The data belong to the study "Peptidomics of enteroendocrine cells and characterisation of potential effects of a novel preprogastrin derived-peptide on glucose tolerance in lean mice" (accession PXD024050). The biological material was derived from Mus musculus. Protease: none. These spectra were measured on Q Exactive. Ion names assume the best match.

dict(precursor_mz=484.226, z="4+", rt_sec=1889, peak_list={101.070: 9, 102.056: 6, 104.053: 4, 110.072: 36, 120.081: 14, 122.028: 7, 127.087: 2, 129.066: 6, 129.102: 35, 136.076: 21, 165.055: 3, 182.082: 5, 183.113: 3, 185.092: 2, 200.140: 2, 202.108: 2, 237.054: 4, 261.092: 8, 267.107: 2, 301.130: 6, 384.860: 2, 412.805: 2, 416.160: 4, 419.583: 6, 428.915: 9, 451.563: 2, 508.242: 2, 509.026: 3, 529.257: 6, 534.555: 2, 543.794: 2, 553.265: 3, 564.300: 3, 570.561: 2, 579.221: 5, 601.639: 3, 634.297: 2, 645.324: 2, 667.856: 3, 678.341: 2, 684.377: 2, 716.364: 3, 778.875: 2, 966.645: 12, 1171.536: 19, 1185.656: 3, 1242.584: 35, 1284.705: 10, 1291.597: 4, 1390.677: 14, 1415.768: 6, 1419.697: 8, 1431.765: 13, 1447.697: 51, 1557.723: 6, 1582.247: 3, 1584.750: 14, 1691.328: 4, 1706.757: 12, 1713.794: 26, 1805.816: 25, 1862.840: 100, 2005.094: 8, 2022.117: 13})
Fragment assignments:
416.160 → y3 +HEM
579.221 → y4 +Y
1706.757 → y14
1805.816 → y15 +V
1862.840 → y16 +G
129.066 → b2 +AG
1242.584 → b12
678.341 → b13^2+ +L
261.092 → y2-H2O
553.265 → b6-NH3
101.070 → a2
200.140 → a3
267.107 → internal HE
301.130 → internal YH
102.056 → immonium E
104.053 → immonium M
110.072 → immonium H
136.076 → immonium Y
Best match: AGVGERTREGNDLYHEM
Est. probability: 90%
Modified residues: none
Formula: C79H124N26O29S
Theoretical neutral mass: 1932.8748 Da
Backbone bonds with an ion: 6 of 16
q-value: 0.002
From protein: ATP synthase F(1) complex catalytic subunit beta, mitochondrial (Atp5f1b, P56480)
Protein's organism: Mus musculus